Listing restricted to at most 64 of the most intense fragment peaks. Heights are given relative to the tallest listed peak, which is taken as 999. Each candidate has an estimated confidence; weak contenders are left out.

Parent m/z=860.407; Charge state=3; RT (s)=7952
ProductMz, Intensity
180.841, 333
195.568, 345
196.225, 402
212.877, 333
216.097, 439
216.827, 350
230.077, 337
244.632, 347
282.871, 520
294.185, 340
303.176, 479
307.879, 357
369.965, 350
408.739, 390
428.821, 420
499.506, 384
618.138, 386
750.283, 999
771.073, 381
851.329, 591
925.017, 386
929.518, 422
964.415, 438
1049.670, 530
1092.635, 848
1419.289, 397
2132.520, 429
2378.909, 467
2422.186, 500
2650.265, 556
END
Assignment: LVSASTDNIVSQWDVLTGDC[Carbamidomethyl]DQR
Probability correct: 60%
Measured neutral mass: 2578.199 Da
Matched peaks: 303.18 y2, 750.28 y6, 851.33 y7, 964.42 y8

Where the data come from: The sample was prepared from Sparus aurata. Skin mucus diluted, solubilised with DTT/EDTA buffer, cleaned up with a 2D clean-up kit, SP3 preparation, trypsin/LysC digestion; nanoLC C18 (50 cm) on Q Exactive, positive DDA top-10 HCD. Sample details: material: skin mucus; treatment: hypoxia. Enzyme used for proteolysis: trypsin. Spectrometer: Q Exactive.